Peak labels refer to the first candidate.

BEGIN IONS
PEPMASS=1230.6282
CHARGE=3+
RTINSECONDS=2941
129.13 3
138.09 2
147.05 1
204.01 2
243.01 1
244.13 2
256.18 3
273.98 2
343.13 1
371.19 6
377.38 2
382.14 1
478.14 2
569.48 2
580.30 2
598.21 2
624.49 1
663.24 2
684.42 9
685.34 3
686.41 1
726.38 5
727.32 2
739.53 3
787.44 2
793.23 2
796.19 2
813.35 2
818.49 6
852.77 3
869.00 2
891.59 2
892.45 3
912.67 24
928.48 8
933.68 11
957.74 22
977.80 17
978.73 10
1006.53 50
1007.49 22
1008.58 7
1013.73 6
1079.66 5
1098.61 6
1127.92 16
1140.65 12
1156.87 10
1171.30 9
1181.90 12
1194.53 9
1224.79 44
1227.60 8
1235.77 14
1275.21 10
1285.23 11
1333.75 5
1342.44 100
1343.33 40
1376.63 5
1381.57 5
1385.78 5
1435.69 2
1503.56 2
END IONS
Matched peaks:
1006.53 y10
912.67 y18++
1275.21 y24++
256.18 b2 +RV
371.19 b3 +D
569.48 b5 +VV
684.42 b6 +D
813.35 b7 +E
928.48 b8 +D
1140.65 b10 +VL
869.00 b15++
933.68 b16++ +E
1342.44 b24++
1181.90 b33+++
891.59 y9-H2O
892.45 y9-NH3
1227.60 b22-H2O++ or b22-NH3++
685.34 b6 iso1
1007.49 y10 iso1
Peptide: RVDVVDEDVLPEKNQEPPALARPDPGLSSSTTEK at M+1 (90%)
PTMs: none
Calculated mass: 3687.8592 Da
Cleavages seen: 11 of 33
Source protein: Zinc finger protein 185 (Zfp185, D7EYE4)
Protein's organism: Mus musculus
Neutral mass: 3688.863 Da (M+1 peak)

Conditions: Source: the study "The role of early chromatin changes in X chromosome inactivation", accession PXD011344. The sample material stems from Mus musculus. Experimental condition: strain: TX1072 female embryonic stem cell line or derived clone; material: embryonic stem cell nuclear extract; extract: anti-FLAG immunoprecipitation, on-bead digest. Proteins were digested with trypsin. Instrument: Orbitrap Fusion (fragmentation by HCD). Fragment tolerance: 0.5 m/z.